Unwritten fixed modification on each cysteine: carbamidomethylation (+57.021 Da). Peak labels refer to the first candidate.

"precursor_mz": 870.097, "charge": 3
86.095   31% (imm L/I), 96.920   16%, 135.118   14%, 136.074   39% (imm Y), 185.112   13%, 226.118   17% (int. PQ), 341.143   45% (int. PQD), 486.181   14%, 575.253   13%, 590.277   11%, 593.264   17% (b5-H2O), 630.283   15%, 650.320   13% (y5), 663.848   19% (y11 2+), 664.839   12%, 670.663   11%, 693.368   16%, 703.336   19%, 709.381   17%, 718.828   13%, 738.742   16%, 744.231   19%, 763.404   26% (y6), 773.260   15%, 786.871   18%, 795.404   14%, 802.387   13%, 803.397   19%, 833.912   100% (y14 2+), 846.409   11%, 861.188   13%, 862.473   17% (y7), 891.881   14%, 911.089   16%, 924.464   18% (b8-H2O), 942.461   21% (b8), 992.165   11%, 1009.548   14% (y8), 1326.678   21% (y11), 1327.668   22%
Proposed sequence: FTQSFFLAPQDPGYFVLNDVFR
Match confidence: highly likely, 90%
Mods: none
Monoisotopic mass: 2607.2798 Da
Backbone bonds with an ion: 6 of 21
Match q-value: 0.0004
Source protein: Putative G3BP-like protein (L484_007006, W9RMT3)
Residues: 112-133
Observed mass: 2607.269 Da
Order taken from the database: F1-A8, P9-D11, P12-Y14, N18-R22

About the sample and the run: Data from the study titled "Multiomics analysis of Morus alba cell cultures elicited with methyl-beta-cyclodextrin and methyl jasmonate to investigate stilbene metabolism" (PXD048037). The sample originates from Morus alba. Recorded for this sample: material: suspension culture cells; extract: total protein, phenol extraction, tryptic digest. Proteolysis was carried out with trypsin. Fragmentation by CID; spectra measured on 6550 iFunnel Q-TOF LC/MS.